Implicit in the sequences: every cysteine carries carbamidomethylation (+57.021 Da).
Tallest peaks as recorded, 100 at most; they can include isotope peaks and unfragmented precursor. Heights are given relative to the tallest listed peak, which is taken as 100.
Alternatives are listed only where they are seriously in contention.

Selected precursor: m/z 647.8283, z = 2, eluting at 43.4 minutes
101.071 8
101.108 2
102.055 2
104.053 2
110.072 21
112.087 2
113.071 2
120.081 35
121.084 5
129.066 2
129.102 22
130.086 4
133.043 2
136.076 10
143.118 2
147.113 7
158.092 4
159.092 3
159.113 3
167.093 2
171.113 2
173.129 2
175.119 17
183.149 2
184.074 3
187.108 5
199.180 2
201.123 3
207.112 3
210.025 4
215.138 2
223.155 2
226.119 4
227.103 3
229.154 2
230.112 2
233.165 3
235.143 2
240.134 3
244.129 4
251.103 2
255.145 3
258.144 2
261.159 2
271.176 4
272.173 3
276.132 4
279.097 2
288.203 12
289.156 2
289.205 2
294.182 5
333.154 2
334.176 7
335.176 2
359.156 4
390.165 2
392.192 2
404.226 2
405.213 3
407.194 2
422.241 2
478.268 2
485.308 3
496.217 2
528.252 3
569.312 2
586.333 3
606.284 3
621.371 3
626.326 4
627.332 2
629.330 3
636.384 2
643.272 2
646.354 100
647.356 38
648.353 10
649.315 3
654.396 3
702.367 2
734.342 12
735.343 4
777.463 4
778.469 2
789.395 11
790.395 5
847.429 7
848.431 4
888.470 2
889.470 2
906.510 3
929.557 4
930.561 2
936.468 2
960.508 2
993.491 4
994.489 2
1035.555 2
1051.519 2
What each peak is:
y1 +K 147.113
y2 +F 294.182
y3 +Q 422.241
y4 +F 569.312
y5 +G 626.326
y6 +Y 789.395
y7 +V 888.470
y8 +Y 1051.519
b2 +KD 244.129
b3 +Y 407.194
y1-H2O 129.102
y1-NH3 130.086
y3-NH3 405.213
b2-H2O 226.119
b2-NH3 227.103
b3-NH3 390.165
a1 101.108
GFQ internal 333.154
YGFQ internal 496.217
immonium Q 101.071
immonium F 120.081
immonium Y 136.076
immonium F isotope 121.084
y5 isotope 627.332
y6 isotope 790.395
y7 isotope 889.470
Proposed peptide: KDYVYGFQFK [very strong, 99%]
Elemental formula: C64H87N13O16; Theoretical neutral mass: 1293.6394 Da; Precursor mass error: +2.1 ppm; Share of listed intensity explained: 27%; Cleavages seen: 8 of 9; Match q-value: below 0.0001; From protein: ADP-ribosyltransferase 3 (inactive) (ART3, A0AC11DXY8); Position in protein: 127-136; Species: Ovis aries; Precursor neutral mass: 1293.642 Da

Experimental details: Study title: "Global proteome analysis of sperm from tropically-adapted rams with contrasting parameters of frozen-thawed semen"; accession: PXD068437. The material is from Ovis aries. Digestion protease: trypsin. The mass spectrometer used for acquisition was Q Exactive Plus.